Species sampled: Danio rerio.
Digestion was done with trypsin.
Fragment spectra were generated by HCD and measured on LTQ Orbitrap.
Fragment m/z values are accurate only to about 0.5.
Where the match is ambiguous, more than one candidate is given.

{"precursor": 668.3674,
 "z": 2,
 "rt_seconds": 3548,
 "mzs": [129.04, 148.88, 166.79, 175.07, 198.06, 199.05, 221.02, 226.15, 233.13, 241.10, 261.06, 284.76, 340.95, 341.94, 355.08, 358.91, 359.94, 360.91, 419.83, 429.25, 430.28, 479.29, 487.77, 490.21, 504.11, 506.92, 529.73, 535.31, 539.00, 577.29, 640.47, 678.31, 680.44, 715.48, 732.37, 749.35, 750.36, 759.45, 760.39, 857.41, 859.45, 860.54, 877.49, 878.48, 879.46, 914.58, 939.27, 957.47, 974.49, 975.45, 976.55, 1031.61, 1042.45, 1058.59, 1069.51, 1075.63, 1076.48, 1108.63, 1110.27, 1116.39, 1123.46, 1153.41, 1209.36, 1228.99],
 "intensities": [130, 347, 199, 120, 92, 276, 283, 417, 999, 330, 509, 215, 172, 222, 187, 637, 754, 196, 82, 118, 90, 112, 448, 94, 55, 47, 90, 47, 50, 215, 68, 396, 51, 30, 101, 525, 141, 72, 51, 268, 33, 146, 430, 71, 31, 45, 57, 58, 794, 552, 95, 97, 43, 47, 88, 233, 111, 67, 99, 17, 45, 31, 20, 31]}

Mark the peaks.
{"175.07": "y1", "233.13": "a2", "261.06": "b2", "487.77": "y9(2+)", "490.21": "y4", "577.29": "y5", "678.31": "y6", "732.37": "y7-NH3", "749.35": "y7", "750.36": "y7 iso1", "759.45": "b7", "859.45": "y8-H2O", "877.49": "y8", "878.48": "y8 iso1", "957.47": "y9-NH3", "974.49": "y9", "975.45": "y9 iso1", "1042.45": "b10-H2O", "1058.59": "y10-NH3", "1075.63": "y10", "1076.48": "y10 iso1"}

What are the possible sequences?
FITPQATSTLTR
Reliability: very strong

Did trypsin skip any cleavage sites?
Missed sites: 0.

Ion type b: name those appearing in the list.
b2 and b7.